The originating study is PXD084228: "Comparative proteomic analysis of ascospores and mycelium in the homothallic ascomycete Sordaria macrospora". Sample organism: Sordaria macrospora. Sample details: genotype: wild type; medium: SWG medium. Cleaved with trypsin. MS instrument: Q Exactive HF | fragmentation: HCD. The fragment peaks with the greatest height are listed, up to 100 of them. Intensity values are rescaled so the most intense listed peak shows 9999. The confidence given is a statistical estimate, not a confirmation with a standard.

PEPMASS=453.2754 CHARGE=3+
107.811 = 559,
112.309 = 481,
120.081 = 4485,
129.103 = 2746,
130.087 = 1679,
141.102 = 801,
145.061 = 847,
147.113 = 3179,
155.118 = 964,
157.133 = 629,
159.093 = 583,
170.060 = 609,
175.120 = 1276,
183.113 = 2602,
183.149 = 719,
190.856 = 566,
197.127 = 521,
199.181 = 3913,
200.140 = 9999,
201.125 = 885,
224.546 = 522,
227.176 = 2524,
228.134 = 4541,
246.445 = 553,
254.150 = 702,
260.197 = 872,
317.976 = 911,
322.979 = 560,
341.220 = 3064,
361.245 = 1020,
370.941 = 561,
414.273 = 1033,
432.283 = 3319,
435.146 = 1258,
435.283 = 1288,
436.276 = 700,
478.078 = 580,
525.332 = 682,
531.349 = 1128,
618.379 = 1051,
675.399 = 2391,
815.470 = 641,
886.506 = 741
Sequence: NILLAASGSVATIK
Assignment confidence: 99%
Runners-up: nothing close
PTMs: none; Chemical formula: C60H108N16O19; Calculated mass: 1356.7977 Da; Precursor error: +4.9 ppm; Share of listed intensity explained: 66%
What each peak is: y1 +K (147.11), y2 +I (260.20), y3 +T (361.25), y4 +A (432.28), y5 +V (531.35), y6 +S (618.38), y7 +G (675.40), b2 +NI (228.13), b3 +L (341.22), b5 +LA (525.33), y1-H2O (129.10), y1-NH3 (130.09), y4-H2O (414.27), y9-H2O (815.47), y10-H2O (886.51), a2 (200.14), int SG (145.06), int IL-CO (199.18), int IL (227.18)